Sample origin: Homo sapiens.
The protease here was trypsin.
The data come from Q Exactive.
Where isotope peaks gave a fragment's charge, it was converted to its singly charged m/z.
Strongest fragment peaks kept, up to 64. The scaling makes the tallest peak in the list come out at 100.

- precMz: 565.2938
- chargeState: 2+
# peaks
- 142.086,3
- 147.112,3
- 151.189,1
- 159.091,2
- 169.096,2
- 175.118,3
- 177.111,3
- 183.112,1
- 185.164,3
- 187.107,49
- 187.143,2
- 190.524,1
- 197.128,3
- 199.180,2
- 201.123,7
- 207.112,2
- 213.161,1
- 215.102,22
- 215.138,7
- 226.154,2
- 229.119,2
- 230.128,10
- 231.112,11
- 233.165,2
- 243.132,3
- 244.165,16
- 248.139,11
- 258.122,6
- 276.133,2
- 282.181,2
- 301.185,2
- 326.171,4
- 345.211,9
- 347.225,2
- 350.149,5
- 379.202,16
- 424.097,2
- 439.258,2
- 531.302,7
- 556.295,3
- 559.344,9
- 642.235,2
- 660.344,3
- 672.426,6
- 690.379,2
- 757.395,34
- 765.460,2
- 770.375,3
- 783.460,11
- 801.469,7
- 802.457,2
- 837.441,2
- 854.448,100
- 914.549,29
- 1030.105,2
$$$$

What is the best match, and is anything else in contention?
QFPPEGWLR
Assignment confidence: 99%

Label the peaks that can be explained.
[(175.118, "y1"), (531.302, "y4"), (660.344, "y5"), (757.395, "y6"), (379.202, "y6 2+"), (854.448, "y7"), (276.133, "b2"), (258.122, "b2-H2O"), (248.139, "a2"), (159.091, "W immonium")]

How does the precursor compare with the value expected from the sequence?
Theory gives m/z 565.2931; the error is then +1.3 ppm.